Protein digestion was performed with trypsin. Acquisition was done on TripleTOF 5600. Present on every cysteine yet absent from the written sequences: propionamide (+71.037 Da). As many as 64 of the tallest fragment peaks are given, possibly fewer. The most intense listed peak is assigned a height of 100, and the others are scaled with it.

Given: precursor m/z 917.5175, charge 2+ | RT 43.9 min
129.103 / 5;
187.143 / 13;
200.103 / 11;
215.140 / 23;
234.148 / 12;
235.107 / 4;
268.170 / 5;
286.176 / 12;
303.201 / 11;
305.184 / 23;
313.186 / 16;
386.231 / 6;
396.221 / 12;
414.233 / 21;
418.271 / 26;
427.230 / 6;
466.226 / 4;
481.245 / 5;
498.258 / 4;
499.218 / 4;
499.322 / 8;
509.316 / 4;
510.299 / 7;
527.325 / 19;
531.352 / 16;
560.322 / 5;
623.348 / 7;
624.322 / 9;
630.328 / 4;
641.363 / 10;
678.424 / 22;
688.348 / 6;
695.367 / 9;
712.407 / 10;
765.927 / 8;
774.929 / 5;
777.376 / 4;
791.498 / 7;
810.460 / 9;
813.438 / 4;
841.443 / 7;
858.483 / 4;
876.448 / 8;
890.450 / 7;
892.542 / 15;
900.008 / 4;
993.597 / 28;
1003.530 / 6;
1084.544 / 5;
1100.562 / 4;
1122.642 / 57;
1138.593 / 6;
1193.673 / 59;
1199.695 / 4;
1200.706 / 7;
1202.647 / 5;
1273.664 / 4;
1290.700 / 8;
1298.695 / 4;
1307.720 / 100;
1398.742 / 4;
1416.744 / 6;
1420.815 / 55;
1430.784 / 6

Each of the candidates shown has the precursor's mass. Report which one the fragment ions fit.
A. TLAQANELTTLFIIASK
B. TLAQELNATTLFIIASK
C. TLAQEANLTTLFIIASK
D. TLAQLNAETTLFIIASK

(D)

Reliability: confident
Peak annotations: y(12) = 1307.720; y(11) = 1193.673; y(10) = 1122.642; y(13) = 1420.815; y(9) = 993.597; y(4) = 418.271; b(2) = 215.140; y(3) = 305.184; y(6) = 678.424; b(4) = 414.233; b(5) = 527.325; internal LAQ = 313.186; y(5) = 531.352; y(8) = 892.542; a(2) = 187.143; y(2) = 234.148; b(3) = 286.176; b(4)-18 = 396.221; internal AQ = 200.103; b(6) = 641.363; b(7) = 712.407; b(7)-17 = 695.367; y(15)^2 = 810.460; a(5) = 499.322; y(12)-17 = 1290.700; y(14)-18^2 = 765.927; b(8) = 841.443; b(5)-17 = 510.299; y(7) = 791.498; b(6)-18 = 623.348; internal AQLN = 427.230; b(11)-18 = 1138.593; y(14)^2 = 774.929; y(1)-18 = 129.103; b(3)-18 = 268.170; y(16)-17^2 = 858.483; b(13)-18 = 1398.742; b(5)-18 = 509.316